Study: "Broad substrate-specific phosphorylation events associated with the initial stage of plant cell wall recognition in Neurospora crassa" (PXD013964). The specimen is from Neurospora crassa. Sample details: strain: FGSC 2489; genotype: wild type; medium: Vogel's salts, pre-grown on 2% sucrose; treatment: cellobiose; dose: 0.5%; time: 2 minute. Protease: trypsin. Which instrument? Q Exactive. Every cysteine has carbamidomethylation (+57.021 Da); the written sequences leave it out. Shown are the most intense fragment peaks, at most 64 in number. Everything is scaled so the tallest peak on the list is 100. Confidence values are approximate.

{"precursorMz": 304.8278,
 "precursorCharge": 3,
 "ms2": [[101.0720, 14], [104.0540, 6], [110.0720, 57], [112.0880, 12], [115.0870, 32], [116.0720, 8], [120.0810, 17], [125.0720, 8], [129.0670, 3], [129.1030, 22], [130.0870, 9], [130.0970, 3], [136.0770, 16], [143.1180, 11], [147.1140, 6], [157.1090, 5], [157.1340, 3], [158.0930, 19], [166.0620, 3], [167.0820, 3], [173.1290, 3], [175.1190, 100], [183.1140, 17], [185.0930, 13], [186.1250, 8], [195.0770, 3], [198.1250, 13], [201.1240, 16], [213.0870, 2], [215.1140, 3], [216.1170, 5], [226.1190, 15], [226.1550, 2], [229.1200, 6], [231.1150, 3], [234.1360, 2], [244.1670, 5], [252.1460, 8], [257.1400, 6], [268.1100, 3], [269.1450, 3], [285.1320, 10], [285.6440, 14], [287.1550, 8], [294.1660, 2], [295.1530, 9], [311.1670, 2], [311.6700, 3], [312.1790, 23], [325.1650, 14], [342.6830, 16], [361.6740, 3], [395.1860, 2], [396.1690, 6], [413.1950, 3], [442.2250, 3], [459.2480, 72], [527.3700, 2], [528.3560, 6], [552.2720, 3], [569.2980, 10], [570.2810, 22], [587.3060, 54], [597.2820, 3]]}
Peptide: IDPQFHR - 99%
Modified residues: none
Molecular formula: C41H61N13O11
Calculated mass: 911.4613 Da
Precursor mass error: +0.2 ppm
Share of listed intensity explained: 66%
Backbone bonds with an ion: 5 of 6
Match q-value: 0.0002
Source protein: RNA binding effector protein Scp160 (NCU03897, V5IM50)
Protein's organism: Neurospora crassa
Observed mass: 911.462 Da
Assigned peaks:
101.0720 imm(Q)
110.0720 imm(H)
112.0880 imm(R-17)
120.0810 imm(F)
157.1090 y1-18
158.0930 y1-17
175.1190 y1
185.0930 DP-28 internal
198.1250 PQ-28 internal
201.1240 a2
213.0870 DP internal
226.1190 PQ internal
229.1200 b2
285.6440 y4-17(2+)
294.1660 y2-18
295.1530 y2-17
312.1790 y2
342.6830 y5(2+)
413.1950 QFH internal
442.2250 y3-17
459.2480 y3
569.2980 y4-18
570.2810 y4-17
587.3060 y4